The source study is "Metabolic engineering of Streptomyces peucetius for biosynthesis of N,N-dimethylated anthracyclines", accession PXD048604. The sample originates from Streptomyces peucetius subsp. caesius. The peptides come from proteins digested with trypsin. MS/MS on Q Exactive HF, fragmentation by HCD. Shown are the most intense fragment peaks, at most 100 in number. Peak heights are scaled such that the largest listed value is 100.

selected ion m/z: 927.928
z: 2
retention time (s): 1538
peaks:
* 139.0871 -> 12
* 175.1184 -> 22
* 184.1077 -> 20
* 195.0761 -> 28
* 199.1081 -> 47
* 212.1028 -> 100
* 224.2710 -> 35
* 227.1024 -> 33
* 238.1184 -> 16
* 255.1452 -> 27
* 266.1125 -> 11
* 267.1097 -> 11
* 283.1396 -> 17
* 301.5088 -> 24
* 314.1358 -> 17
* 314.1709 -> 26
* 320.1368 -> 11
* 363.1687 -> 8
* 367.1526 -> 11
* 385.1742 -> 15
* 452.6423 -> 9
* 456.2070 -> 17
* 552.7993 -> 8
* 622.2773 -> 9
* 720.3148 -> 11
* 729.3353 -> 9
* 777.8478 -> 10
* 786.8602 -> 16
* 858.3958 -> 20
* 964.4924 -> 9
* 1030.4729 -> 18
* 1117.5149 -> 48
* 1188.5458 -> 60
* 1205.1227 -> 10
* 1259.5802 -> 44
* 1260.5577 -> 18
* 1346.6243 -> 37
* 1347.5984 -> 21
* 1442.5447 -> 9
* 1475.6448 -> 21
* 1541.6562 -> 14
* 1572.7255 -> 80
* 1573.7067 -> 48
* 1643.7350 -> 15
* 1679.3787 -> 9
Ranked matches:
* [Carbamidomethyl]-GPAPESAASTASDRGEPTP, probability 0.40
Observed mass: 1853.841 Da
Interpreted peaks: 184.1077 a2, 199.1081 y2-H2O, 212.1028 b2, 227.1024 internal PE, 255.1452 a3, 283.1396 b3, 314.1358 internal PES, 314.1709 y3, 385.1742 internal APES, 456.2070 y9-H2O^2, 729.3353 y15-H2O^2, 777.8478 y16-H2O^2, 786.8602 y16^2, 858.3958 y8, 1030.4729 y10, 1117.5149 y11, 1188.5458 y12, 1259.5802 y13, 1346.6243 y14, 1475.6448 y15, 1541.6562 b16, 1572.7255 y16, 1643.7350 y17